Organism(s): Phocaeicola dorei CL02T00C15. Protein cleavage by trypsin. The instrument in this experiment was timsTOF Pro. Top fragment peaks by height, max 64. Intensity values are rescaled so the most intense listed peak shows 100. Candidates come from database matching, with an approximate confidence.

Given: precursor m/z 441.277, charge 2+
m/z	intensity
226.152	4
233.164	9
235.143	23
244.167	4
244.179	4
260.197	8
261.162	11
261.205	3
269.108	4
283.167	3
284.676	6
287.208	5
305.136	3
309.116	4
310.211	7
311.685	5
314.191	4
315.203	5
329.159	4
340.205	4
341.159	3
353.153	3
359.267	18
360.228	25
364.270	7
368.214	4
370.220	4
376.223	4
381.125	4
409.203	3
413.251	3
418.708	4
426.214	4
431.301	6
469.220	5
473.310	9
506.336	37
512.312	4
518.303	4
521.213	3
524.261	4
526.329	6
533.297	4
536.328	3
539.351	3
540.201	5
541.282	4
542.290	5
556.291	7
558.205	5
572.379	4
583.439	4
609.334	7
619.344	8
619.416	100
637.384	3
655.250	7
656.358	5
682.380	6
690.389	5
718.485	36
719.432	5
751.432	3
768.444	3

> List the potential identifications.
YVIFVLK
Probability correct: 99%

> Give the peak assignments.
mz,ion
260.197,y2
359.267,y3
506.336,y4
619.416,y5
310.211,y5^2
718.485,y6
376.223,b3
235.143,a2
233.164,int. IF-28
261.162,int. IF
360.228,int. VIF
473.310,int. IFVL

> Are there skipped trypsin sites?
None present.